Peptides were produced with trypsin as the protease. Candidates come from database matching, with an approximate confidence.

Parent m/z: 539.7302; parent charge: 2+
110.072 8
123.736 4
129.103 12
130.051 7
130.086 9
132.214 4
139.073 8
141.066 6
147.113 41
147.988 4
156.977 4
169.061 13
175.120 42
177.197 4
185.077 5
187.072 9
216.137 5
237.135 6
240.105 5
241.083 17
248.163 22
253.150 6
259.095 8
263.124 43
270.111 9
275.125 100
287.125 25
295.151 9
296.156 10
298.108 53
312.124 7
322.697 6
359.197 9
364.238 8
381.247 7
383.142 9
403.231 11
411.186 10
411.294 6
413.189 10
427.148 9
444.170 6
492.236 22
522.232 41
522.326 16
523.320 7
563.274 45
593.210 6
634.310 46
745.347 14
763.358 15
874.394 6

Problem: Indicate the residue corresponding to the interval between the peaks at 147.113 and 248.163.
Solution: That is a gap of 101.050, so it matches threonine (T) (residue mass 101.048).

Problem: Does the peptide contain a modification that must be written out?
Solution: No modifications to list.

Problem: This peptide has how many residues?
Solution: Its length is 10 residues.

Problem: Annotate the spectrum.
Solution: y1 +K (147.113); y2 +T (248.163); y4 +DE (492.236); y5 +A (563.274); y6 +A (634.310); y7 +E (763.358); b2 +EG (187.072); y1-H2O (129.103); y1-NH3 (130.086); y3-H2O (359.197); y7-H2O (745.347); y8-H2O (874.394); b2-H2O (169.061); b3-H2O (298.108); b4-H2O (427.148)

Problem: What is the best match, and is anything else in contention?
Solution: EGEEAADETK (firm)